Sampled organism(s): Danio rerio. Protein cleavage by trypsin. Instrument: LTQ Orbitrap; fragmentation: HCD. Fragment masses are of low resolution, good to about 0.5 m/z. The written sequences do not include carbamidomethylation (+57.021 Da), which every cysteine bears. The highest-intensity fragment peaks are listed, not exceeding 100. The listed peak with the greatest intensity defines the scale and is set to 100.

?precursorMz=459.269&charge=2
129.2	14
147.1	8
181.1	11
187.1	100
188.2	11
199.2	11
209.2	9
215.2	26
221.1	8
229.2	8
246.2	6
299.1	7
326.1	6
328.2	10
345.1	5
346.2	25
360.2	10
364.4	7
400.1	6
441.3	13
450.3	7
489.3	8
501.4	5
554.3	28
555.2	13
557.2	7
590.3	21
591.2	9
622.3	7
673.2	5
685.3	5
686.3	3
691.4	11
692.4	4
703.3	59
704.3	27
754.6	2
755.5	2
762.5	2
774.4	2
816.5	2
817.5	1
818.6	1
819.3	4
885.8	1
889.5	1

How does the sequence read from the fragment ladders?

Charge 2+ and m/z 459.269 put the neutral mass of the precursor at 916.523 Da.

From the C-terminus, the y series, with water plus one proton (19.018) as its origin:
y1 147.1: +128.1 = K/Q
y2 246.2: +99.1 = V
y3 360.2: +114.0 = N
y4 489.3: +129.1 = E
y5 590.3: +101.0 = T
y6 703.3: +113.0 = L/I
y7 816.5: +113.2 = L/I
The gap from the last y ion to the whole peptide (MH+) is 101.0, which corresponds to T

With a proton (1.007) as the starting point, the b ladder from the N-terminus reads:
b2 215.2: +214.2 = perhaps D + V, or L/I + T (order unknown)
b3 328.2: +113.0 = L/I

The peptide matched here is TIITENVK; its mass is calculated as 916.523 Da. Caveat: nothing in these steps tells L from I or K from Q.

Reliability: secure, 99%
Ion assignments: y1 = 147.1, y2 = 246.2, y3 = 360.2, y4 = 489.3, y5 = 590.3, y6 = 703.3, y7 = 816.5, b2 = 215.2, b3 = 328.2, y1-18 = 129.2, y2-17 = 229.2, y6-18 = 685.3, a2 = 187.1, prec-18^2 = 450.3, y5+i = 591.2, y6+i = 704.3, y7+i = 817.5